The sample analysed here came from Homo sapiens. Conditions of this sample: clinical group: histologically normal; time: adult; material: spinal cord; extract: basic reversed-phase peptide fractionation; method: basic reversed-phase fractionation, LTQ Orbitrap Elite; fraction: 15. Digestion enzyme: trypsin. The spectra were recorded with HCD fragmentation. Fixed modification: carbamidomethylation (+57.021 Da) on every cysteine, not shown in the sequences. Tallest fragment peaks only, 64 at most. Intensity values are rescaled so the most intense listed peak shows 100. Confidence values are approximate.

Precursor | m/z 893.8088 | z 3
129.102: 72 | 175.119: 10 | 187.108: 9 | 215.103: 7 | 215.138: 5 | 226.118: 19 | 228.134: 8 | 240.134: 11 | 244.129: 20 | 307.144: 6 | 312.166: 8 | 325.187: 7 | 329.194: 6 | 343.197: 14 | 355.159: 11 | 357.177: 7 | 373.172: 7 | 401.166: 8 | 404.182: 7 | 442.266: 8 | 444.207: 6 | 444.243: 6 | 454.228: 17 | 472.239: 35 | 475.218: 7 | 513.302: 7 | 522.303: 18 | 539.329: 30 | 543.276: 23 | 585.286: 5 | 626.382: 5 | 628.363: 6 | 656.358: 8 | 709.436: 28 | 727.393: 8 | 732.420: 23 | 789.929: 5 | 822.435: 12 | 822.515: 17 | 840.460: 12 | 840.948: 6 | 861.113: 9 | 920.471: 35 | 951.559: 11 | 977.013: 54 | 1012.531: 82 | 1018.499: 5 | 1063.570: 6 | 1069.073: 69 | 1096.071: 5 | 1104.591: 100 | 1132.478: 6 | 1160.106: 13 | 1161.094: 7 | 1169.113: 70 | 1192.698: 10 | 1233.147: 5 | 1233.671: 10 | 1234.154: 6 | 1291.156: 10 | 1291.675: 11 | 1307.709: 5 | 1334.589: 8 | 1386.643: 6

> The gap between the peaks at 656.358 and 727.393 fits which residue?
A residue mass of 71.037, that of alanine (A), matches the observed gap of 71.035.

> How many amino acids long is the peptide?
Residues: 24.

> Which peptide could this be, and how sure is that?
VDKEALALCTDRDLQEIGIPLGPR [firm]

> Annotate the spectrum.
y1 (175.119); a2 (187.108); b2 (215.103); internal-DK (244.129); y3-17 (312.166); b3-18 (325.187); y3 (329.194); b3 (343.197); internal-DKE-18 (355.159); internal-DLQ (357.177); internal-DKE (373.172); internal-KEAL (442.266); internal-DKEA (444.207); a4 (444.243); b4-18 (454.228); b4 (472.239); y5-17 (522.303); y5 (539.329); b5 (543.276); a6 (628.363); b6 (656.358); y7 (709.436); b7 (727.393); y13^2+ (732.420); y14^2+ (789.929); y8 (822.515); y15^2+ (840.460); y16^2+ (920.471); y9 (951.559); y17^2+ (977.013); y18^2+ (1012.531); y19^2+ (1069.073); y20-17^2+ (1096.071); y20^2+ (1104.591); y21-18^2+ (1160.106); y21^2+ (1169.113); y11 (1192.698); y22^2+ (1233.147)

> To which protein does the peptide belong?
Triacylglycerol hydrolase DDHD2 (DDHD2, O94830), residues 411 to 434.